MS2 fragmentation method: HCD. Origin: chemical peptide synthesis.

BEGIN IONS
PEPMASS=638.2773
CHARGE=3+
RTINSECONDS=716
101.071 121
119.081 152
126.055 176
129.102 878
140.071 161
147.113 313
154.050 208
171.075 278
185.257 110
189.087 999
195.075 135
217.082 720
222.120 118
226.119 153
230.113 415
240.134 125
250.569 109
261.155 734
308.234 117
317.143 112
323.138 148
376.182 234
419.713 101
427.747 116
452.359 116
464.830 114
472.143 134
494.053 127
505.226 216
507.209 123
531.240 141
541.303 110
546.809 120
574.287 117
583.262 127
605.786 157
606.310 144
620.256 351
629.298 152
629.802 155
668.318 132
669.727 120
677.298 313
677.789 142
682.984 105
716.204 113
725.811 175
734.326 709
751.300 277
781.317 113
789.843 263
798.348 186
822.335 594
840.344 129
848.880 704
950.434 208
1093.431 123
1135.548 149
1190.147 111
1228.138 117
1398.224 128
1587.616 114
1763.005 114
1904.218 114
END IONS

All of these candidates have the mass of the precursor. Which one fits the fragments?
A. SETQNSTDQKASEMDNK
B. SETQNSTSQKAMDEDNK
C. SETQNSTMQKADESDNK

Answer B: SETQNSTSQKAMDEDNK.

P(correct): 0.99
Matched peaks: Imm-Q at 101.071; y1-H2O at 129.102; y1 at 147.113; a2 at 189.087; b2 at 217.082; TQ internal at 230.113; y2 at 261.155; y3 at 376.182; y4 at 505.226; y9-NH3^2+ at 531.240; y10^2+ at 583.262; y5 at 620.256; y12^2+ at 677.298; y13-NH3^2+ at 725.811; y13^2+ at 734.326; y6 at 751.300; y14-NH3^2+ at 789.843; y14^2+ at 798.348; y7 at 822.335; y15^2+ at 848.880; y8 at 950.434